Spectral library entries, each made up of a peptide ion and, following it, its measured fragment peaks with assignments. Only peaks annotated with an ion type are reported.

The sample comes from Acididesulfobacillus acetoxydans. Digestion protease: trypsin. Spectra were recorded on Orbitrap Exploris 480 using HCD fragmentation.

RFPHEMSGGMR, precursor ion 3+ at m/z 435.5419
120.081 (1.00) "immonium F"
175.120 (0.36) "y1"
507.237 (0.32) "y5"
269.649 (0.32) "b4^2"
638.277 (0.29) "y6"
110.072 (0.25) "immonium H"
334.172 (0.24) "b5^2"
538.292 (0.22) "b4"
102.055 (0.22) "immonium E"
767.322 (0.16) "y7"
401.233 (0.12) "b3"
420.204 (0.11) "y4"
Probability: 99%

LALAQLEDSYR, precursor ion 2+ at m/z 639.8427
981.469 (1.00) "y8"
782.372 (0.77) "y6"
185.129 (0.75) "b2"
910.432 (0.67) "y7"
669.287 (0.51) "y5"
157.134 (0.43) "a2"
1094.554 (0.38) "y9"
298.214 (0.34) "b3"
425.215 (0.23) "y3"
540.243 (0.21) "y4"
893.406 (0.20) "y7-NH3"
1165.590 (0.14) "y10"
313.189 (0.12) "int(LAQ)"
892.415 (0.12) "y7-H2O"
446.714 (0.12) "y7-H2O^2"
175.120 (0.11) "y1"
101.072 (0.09) "immonium Q"
136.076 (0.08) "immonium Y"
369.248 (0.07) "b4"
256.165 (0.07) "int(ALA)"
200.102 (0.07) "int(AQ)"
631.323 (0.05) "precursor-NH3^2"
102.055 (0.05) "immonium E"
Probability: 99%